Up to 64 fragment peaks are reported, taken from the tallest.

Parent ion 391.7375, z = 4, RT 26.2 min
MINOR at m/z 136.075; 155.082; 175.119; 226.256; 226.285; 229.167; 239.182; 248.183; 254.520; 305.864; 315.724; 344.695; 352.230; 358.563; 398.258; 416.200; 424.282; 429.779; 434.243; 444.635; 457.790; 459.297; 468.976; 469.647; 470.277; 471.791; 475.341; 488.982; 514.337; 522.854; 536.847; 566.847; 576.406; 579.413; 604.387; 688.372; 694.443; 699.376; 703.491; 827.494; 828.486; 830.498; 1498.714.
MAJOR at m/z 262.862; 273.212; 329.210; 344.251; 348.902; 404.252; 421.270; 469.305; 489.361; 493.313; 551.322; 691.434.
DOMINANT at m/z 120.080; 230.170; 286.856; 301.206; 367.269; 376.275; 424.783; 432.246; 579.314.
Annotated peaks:
y_1 +K[+229.1629]	376.275
y_2(2+) +K[+229.1629]	367.269
y_3(2+) +D	424.783
y_4(2+) +H	493.313
y_4(3+)	329.210
y_5(2+) +F	566.847
b_1 +[+229.1629]-A	301.206
b_2 +M	432.246
b_3 +F	579.314
b_5(2+) +HD	416.200
a_1	273.212
a_2	404.252
a_3	551.322
Imm-F	120.080
cleaved tag	230.170
Candidate: [+229.1629]-AMFHDK[+229.1629]K[+229.1629]
Estimated probability: 99%
Could also be: -
Calculated monoisotopic mass: 1562.9212 Da; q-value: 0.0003; Protein: ESF1 homolog (ESF1, Q9H501); Position in protein: 40-46; Neutral mass: 1562.921 Da

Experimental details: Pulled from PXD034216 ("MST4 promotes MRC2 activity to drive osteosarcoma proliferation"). The sample comes from Homo sapiens. Sample conditions: strain: SaOS-2; material: osteosarcoma cells; tmt mix: MST4 overexpression and empty vector control, three replicates each. The digest was prepared with trypsin. Fragmentation was carried out by HCD, with Orbitrap Fusion as the instrument.